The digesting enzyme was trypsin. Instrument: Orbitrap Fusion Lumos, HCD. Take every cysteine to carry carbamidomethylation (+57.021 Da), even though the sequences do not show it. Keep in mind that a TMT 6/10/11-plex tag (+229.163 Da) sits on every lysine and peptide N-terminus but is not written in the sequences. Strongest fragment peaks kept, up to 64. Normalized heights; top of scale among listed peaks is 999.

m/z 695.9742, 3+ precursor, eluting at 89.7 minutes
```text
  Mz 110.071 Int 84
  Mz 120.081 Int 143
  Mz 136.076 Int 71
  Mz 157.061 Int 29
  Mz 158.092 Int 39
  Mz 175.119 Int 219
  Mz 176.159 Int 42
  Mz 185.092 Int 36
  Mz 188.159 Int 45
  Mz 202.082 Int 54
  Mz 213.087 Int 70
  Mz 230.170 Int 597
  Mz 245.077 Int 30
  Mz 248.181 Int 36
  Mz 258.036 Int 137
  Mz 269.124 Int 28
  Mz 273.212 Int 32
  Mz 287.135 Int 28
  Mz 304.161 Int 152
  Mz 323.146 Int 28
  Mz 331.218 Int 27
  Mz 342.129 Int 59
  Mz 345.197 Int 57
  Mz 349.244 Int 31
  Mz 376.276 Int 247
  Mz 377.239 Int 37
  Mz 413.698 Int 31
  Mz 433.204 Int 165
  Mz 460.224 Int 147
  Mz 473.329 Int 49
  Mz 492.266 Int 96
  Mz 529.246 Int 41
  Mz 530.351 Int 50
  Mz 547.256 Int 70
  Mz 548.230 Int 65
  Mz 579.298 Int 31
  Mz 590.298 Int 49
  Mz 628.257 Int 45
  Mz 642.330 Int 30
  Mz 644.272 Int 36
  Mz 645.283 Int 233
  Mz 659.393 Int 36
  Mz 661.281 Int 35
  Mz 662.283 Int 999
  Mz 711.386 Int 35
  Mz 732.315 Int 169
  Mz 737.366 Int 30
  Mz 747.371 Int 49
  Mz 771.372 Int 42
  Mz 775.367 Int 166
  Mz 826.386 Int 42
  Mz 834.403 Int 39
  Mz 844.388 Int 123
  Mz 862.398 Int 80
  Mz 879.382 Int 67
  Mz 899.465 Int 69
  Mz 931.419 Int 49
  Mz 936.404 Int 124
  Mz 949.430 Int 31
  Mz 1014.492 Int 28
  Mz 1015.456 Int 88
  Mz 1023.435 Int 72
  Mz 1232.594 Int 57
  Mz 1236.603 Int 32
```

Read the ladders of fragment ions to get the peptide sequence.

Precursor m/z = 695.9742, charge = 3+, neutral mass = 2084.901 Da.

From a start of water plus a proton (19.018), the y ions read from the C-terminal end:
y1 175.119: +156.101 = R
y2 304.161: +129.042 = E
y3 433.204: +129.043 = E
y4 548.230: +115.026 = D
y5 645.283: +97.053 = P
y6 732.315: +87.032 = S
y7 879.382: +147.067 = F
y8 936.404: +57.022 = G
y9 1023.435: +87.031 = S
Beyond the last y ion, up to the whole peptide (MH+): 1062.47 = residues not identified by this step

b ions, from the N-terminus, starting at a proton (1.007):
b1 345.197: +344.190 = D with the terminal +229.16
b2 460.224: +115.027 = D
b3 547.256: +87.032 = S
b4 662.283: +115.027 = D
b5 775.367: +113.084 = L/I
b6 862.398: +87.031 = S
b7 949.430: +87.032 = S

Across the two ladders, b 949.430 to the complement of y 1023.435: 114.05 = N

For the matched peptide, DDSDLSSNSGFSPDEER, the calculated mass is 2084.897 Da. Telling L from I takes more than these masses.

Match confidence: 99%
Ion assignments:
- y1, 175.119
- y2, 304.161
- y3, 433.204
- y4, 548.230
- y5, 645.283
- y5^2, 323.146
- y6, 732.315
- y7, 879.382
- y8, 936.404
- y9, 1023.435
- b1, 345.197
- b2, 460.224
- b3, 547.256
- b4, 662.283
- b5, 775.367
- b6, 862.398
- b7, 949.430
- y1-NH3, 158.092
- y2-NH3, 287.135
- y5-NH3, 628.257
- b3-H2O, 529.246
- b4-H2O, 644.272
- b6-H2O, 844.388
- b7-H2O, 931.419
- a5, 747.371
- a6, 834.403
- internal SP, 185.092
- internal SN, 202.082
- internal PD, 213.087
- internal DE, 245.077
- internal PDE, 342.129
- Imm-F, 120.081
- intact tag, 230.170